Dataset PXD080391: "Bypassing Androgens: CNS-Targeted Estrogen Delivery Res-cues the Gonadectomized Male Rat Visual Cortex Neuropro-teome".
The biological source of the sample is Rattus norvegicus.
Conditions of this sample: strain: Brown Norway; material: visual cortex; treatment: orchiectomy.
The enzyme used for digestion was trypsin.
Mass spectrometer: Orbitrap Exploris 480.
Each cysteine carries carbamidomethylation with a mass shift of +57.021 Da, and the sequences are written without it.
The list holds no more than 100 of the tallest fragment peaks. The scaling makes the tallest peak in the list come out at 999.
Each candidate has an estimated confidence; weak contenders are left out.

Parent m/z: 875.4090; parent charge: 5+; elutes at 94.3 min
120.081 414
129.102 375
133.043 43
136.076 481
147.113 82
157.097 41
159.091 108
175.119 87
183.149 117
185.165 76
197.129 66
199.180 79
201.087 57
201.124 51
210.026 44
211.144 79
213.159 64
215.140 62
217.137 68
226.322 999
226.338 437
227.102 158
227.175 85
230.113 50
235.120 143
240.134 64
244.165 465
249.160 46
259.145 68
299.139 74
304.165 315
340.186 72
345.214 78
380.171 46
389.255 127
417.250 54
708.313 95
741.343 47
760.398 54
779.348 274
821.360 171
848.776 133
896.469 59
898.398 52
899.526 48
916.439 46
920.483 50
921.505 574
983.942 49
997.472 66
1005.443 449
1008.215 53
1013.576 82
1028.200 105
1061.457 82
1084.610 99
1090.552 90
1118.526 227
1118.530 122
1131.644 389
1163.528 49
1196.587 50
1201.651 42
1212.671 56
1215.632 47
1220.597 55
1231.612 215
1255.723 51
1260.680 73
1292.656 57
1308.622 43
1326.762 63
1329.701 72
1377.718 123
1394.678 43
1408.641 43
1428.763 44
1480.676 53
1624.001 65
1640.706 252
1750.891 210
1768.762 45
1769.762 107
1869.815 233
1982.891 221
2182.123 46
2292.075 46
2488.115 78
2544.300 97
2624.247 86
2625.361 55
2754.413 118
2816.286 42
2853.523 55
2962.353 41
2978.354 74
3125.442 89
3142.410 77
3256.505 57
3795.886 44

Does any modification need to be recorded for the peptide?
No, there is none to report.

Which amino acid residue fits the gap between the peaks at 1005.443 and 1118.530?
The gap comes to 113.087. The residue that fits is leucine or isoleucine (L/I), residue mass 113.084.

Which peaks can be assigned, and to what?
120.08 = imm F, 129.10 = y1-H2O, 133.04 = imm C(cam), 136.08 = imm Y, 147.11 = y1, 235.12 = b2, 244.17 = y2, 340.19 = int(PEL), 345.21 = y3, 380.17 = b3-H2O, 708.31 = b5, 760.40 = y7, 779.35 = b6, 1005.44 = b8, 1090.55 = y10, 1118.53 = b9, 1231.61 = b10, 1394.68 = b11, 1408.64 = y24^2+, 1480.68 = y13, 1640.71 = y14, 1768.76 = y15, 1869.82 = y16, 1982.89 = y17, 2292.08 = b18, 2488.12 = y21, 2816.29 = y24, 2962.35 = y25-NH3, 3142.41 = y26

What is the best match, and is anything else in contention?
- HPYFYAPELLYYAEKYNEVLTQCCTESDKAACLTPK | 99%
Apparently also in the isolation window: LKSVDNGIFVQLVQANSPASLVGLR (3+, m/z 875.83): 175.12 = y1, 899.53 = y9, 1013.58 = y10, 1084.61 = y11, 1201.65 = b11, 1212.67 = y12